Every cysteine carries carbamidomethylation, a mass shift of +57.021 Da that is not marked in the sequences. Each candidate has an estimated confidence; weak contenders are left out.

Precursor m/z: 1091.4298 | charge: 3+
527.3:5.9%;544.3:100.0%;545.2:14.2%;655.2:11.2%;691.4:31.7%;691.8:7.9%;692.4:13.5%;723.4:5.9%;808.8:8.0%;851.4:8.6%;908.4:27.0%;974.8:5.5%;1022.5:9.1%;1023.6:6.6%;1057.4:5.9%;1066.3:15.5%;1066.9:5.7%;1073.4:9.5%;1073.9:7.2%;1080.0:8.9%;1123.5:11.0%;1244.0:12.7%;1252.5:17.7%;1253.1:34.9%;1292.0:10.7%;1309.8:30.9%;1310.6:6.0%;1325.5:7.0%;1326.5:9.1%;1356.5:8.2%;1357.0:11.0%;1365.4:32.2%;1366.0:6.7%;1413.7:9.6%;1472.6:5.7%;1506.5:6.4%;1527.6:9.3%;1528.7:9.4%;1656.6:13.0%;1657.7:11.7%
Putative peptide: DYDNFNPFERNDEGSM[+15.9949]SDTNGCFPGQSR
Probability correct: 0.99
Mods: oxidation on M16
Chemical formula: C134H190N40O53S2
Monoisotopic mass: 3271.2843 Da
Share of listed intensity explained: 75%
Bond coverage: 14 of 27
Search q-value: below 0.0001
From protein: Uncharacterized protein (AB1Y20_022078, A0AB34JF42)
Location: 58-85
Residues whose order the peaks leave open: D1-F5, P7-D12, G14-S15, S17-D18, G25-Q26, S27-R28
Ions assigned:
527.3: y5-17
544.3: y5
545.2: y5 13C
655.2: b5
691.4: y6
808.8: y15^2
851.4: y7
908.4: y8
974.8: b16^2
1022.5: y9
1023.6: y9 13C
1066.3: y19^2 or b18-18^2
1123.5: y10
1252.5: y22^2
1292.0: b22^2
1309.8: y23^2
1325.5: y12
1356.5: b23-17^2 or b23-18^2
1365.4: b23^2
1413.7: b24^2
1472.6: y13
1506.5: b26^2
1527.6: b12
1528.7: b12 13C
1656.6: b13
1657.7: b13 13C

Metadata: The origin of the sample is Prymnesium parvum. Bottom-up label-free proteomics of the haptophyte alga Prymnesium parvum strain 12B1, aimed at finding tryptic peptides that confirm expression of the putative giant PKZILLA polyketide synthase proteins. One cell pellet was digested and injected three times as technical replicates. Recorded for this sample: strain: 12B1; material: lyophilized cell pellet; extract: tryptic peptides (urea/SDS lysate). Enzyme: trypsin. Instrument: Orbitrap Fusion; fragmentation: CID. Expect fragment mass errors of up to 0.5 m/z.